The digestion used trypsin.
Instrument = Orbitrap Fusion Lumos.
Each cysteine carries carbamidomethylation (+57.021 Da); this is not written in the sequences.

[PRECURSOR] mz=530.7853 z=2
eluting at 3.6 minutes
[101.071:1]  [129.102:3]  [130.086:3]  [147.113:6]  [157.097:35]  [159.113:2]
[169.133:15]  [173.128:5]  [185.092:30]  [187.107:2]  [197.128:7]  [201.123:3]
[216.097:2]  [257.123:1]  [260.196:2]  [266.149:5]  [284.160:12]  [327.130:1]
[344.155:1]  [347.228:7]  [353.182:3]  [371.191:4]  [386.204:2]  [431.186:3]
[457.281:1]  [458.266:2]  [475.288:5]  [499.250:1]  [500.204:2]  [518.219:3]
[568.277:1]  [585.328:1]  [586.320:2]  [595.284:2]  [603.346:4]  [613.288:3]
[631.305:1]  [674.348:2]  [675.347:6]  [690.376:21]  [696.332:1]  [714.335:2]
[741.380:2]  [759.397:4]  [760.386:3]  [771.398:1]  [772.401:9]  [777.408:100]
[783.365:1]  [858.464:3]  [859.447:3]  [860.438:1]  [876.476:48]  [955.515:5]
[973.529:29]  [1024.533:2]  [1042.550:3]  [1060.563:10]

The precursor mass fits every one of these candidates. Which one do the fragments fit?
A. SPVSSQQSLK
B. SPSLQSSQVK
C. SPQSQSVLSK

Choice A (SPVSSQQSLK). For the b and y ions, the match counts are 13 for A, 4 for B and 6 for C.

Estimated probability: 99%
Explained peaks: 101.071 is Q immonium, 129.102 is y1-H2O, 130.086 is y1-NH3, 147.113 is y1, 157.097 is a2, 159.113 is internal VS-CO, 169.133 is internal PV-CO, 173.128 is internal SL-CO, 185.092 is b2, 187.107 is internal VS, 197.128 is internal PV, 201.123 is internal SL, 216.097 is internal SQ, 257.123 is internal QQ, 260.196 is y2, 266.149 is b3-H2O, 284.160 is b3, 344.155 is internal SQQ, 347.228 is y3, 353.182 is b4-H2O, 371.191 is b4, 431.186 is internal SSQQ, 457.281 is y4-H2O, 475.288 is y4, 499.250 is internal PVSSQ, 568.277 is b6-H2O, 585.328 is y5-H2O, 586.320 is y5-NH3, 603.346 is y5, 690.376 is y6, 696.332 is b7-H2O, 714.335 is b7, 759.397 is y7-H2O, 760.386 is y7-NH3, 777.408 is y7, 783.365 is b8-H2O, 858.464 is y8-H2O, 859.447 is y8-NH3, 876.476 is y8, 955.515 is y9-H2O, 973.529 is y9, 1060.563 is precursor